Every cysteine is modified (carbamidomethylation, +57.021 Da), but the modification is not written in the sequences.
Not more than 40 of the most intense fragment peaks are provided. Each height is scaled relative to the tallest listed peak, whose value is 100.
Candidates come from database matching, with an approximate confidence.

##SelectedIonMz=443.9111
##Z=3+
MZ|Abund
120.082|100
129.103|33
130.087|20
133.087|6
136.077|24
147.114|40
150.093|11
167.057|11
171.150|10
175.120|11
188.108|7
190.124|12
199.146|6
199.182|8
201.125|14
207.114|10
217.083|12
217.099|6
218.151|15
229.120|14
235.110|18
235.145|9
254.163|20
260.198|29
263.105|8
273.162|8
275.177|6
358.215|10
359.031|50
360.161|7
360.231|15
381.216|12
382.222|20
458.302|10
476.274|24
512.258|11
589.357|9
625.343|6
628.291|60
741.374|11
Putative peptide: RPQMDLISELK
ID confidence: 99%
Modifications: none | Molecular formula: C57H100N16O18S | Calculated monoisotopic mass: 1328.7122 Da | Precursor error: -0.6 ppm | Cleavages seen: 7 of 10 | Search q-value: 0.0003 | Protein: Formin-like protein 1 (FMNL1, O95466) | Position in protein: 1037-1047 | Species: Homo sapiens | Residues whose order the peaks leave open: R1-P2, M4-D5, S8-E9
Peak annotations: [(129.103, "y1-H2O"), (130.087, "y1-NH3"), (147.114, "y1"), (254.163, "b2"), (260.198, "y2"), (360.161, "int. MDL"), (382.222, "b3"), (476.274, "y4"), (589.357, "y5"), (628.291, "b5"), (741.374, "b6")]

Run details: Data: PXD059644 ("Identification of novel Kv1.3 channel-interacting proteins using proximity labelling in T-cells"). This sample is of Homo sapiens origin. Conditions of this sample: strain: Jurkat clone E6-1; material: cells; medium: RPMI-1640 with 10% FBS. The enzyme used for digestion was trypsin. MS used: Q Exactive. The software merged each recognised isotope cluster into one peak at charge 1.